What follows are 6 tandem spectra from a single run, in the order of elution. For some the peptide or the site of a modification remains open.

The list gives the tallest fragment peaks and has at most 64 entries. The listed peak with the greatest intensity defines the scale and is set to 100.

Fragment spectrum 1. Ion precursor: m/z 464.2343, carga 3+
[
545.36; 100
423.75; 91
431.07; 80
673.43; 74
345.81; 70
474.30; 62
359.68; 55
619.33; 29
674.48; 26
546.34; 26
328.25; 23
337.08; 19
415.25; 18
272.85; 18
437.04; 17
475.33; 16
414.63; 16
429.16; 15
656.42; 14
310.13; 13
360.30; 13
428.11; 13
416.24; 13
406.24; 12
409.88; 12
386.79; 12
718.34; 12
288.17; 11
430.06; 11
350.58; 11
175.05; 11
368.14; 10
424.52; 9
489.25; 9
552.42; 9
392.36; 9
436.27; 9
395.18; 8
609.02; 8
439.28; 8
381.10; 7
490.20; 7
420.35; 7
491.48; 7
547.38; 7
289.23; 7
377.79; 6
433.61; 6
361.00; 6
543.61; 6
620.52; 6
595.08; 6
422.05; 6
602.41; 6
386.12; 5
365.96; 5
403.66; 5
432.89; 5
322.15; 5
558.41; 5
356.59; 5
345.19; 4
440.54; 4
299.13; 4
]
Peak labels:
y4 545.36
b7²⁺ 423.75
y5 673.43
y3 474.30
b6²⁺ 359.68
b5 619.33
y5 M+1 674.48
y4 M+1 546.34
y3 M+1 475.33
y5-NH3 656.42
b5²⁺ 310.13
y6²⁺ 386.79
b6 718.34
y2 288.17
y1 175.05
b9²⁺ 552.42
b10²⁺ 609.02
b5 M+1 620.52
Putative peptide: C[Carbamidomethyl]KGTD[Carbamidomethyl]VQAWIR
Match probability: 55%
Alternatives: C[Carbamidomethyl]K[Carbamidomethyl]GTDVQAWIR [15%]; [Carbamidomethyl]-C[Carbamidomethyl]KGTDVQAWIR [10%]
Localization is not certain.

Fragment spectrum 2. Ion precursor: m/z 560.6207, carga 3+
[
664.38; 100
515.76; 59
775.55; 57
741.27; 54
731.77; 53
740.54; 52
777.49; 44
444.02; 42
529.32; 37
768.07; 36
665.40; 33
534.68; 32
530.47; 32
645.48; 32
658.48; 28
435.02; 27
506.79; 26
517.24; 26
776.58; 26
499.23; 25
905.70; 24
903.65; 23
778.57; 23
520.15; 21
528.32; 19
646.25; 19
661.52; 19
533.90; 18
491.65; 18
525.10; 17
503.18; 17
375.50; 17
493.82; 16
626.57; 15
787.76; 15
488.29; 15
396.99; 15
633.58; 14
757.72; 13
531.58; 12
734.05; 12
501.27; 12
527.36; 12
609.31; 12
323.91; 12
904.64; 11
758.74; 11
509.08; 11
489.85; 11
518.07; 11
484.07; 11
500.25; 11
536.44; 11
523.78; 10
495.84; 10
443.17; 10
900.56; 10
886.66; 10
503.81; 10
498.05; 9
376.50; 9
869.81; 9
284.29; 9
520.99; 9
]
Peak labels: none
Putative peptide: no peptide assigned

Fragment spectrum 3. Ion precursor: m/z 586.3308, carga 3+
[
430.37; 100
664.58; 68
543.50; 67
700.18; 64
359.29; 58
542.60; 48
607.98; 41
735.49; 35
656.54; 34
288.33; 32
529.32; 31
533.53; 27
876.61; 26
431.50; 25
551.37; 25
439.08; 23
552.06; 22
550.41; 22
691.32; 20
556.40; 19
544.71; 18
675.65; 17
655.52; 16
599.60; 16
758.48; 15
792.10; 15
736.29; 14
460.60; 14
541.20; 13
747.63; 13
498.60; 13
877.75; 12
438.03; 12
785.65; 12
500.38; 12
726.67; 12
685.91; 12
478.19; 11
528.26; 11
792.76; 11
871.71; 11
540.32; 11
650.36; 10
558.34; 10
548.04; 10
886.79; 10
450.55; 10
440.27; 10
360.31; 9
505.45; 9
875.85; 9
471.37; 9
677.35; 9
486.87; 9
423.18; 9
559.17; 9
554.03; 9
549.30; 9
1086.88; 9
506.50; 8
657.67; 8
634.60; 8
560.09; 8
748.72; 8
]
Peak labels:
y4 430.37
b12²⁺ 664.58
y5 543.50
b13²⁺ 700.18
y3 359.29
b10-H2O²⁺ 542.60
b11²⁺ 607.98
b14²⁺ 735.49
y6 656.54
y2 288.33
y4 M+1 431.50
b10²⁺ 551.37
b7 758.48
b15²⁺ 792.10
y7 785.65
y9²⁺ 500.38
b14-H2O²⁺ 726.67
y13²⁺ 685.91
y3 M+1 360.31
b9²⁺ 486.87
y6 M+1 657.67
Putative peptide: KQ[Deamidated]ENSAVITELLAALR
Match probability: 65%
Alternatives: KQEN[Deamidated]SAVITELLAALR [30%]
Localization is not certain.

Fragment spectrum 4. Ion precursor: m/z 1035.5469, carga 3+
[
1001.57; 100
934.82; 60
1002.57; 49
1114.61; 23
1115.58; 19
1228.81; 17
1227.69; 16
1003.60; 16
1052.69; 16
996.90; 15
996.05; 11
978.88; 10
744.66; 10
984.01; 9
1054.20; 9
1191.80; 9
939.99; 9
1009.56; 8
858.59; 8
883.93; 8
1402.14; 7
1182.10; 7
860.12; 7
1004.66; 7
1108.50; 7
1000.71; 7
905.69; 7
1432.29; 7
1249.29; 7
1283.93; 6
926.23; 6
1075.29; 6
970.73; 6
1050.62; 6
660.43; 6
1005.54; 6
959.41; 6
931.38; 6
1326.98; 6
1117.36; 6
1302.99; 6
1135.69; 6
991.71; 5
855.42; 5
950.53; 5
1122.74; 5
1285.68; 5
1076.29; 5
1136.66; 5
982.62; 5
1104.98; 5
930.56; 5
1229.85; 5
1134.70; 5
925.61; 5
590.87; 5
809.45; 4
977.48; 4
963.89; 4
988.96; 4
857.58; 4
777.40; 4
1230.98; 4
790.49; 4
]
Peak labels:
y9 1001.57
y17-H2O²⁺ or b26³⁺ 934.82
y9 M+1 1002.57
y10 1114.61
y10 M+1 1115.58
y23-H2O²⁺ 1228.81
y11 1227.69
b19²⁺ 1052.69
b18²⁺ 996.05
a11 1191.80
b17²⁺ 939.99
y6 660.43
a10 1134.70
Putative peptide: M[Oxidation]KILELPYASGDLSMLVLLPDEVSGLER
Match probability: 25%
Alternatives: MKILELP[Oxidation]YASGDLSMLVLLPDEVSGLER [5%]
Localization is not certain.

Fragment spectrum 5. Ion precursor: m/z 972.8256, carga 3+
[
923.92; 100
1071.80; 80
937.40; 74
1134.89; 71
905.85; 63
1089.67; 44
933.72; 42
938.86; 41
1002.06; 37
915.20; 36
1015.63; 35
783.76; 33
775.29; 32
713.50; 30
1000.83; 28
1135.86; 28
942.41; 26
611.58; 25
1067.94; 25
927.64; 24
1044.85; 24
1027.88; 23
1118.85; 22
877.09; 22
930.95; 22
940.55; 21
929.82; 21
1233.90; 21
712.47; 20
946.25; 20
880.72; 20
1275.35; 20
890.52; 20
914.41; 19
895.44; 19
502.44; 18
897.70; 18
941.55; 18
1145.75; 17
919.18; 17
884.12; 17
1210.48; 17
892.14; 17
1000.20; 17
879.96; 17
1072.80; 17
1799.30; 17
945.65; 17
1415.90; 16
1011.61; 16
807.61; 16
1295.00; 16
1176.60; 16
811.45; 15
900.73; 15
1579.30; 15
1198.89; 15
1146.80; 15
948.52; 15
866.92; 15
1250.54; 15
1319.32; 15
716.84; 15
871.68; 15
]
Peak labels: none
Putative peptide: no peptide assigned

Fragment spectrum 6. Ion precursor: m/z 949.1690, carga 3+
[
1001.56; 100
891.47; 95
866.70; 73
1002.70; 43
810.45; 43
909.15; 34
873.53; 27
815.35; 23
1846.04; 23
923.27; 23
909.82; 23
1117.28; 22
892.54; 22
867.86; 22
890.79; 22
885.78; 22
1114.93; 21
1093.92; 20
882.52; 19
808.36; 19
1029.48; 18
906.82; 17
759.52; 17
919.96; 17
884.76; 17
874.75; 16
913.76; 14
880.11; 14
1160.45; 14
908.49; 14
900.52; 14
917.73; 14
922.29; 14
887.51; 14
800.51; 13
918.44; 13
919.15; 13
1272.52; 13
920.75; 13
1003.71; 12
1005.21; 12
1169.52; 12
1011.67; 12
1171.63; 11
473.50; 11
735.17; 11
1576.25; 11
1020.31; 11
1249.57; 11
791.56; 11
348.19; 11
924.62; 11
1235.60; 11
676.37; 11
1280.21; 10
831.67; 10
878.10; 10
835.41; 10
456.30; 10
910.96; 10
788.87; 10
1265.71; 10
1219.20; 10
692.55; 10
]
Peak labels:
y9 1001.56
b16²⁺ 866.70
y9 M+1 1002.70
b17²⁺ 923.27
b20²⁺ 1093.92
b19²⁺ 1029.48
b8 887.51
b7 800.51
b19-H2O²⁺ 1020.31
y4-H2O 456.30
Putative peptide: ILELPYASGDLSM[Oxidation]LVLLPDEVSGLER
Match probability: 25%
Alternatives: ILELP[Oxidation]YASGDLSMLVLLPDEVSGLER [5%]
Localization is not certain.

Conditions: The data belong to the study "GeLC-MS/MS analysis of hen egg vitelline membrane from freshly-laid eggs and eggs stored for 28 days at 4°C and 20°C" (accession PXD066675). Origin (species): Gallus gallus. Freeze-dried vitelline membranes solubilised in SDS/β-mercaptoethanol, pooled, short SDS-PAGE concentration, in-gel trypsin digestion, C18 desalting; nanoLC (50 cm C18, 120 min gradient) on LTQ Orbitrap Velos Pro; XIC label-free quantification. Recorded for this sample: strain: Lohmann Tradition laying hens; material: egg vitelline membrane; time: 28 days storage; treatment: storage at 20 °C. Digestion was done with trypsin. Instrument used: LTQ Orbitrap Velos. MS2 resolution: low (0.5 m/z tolerance).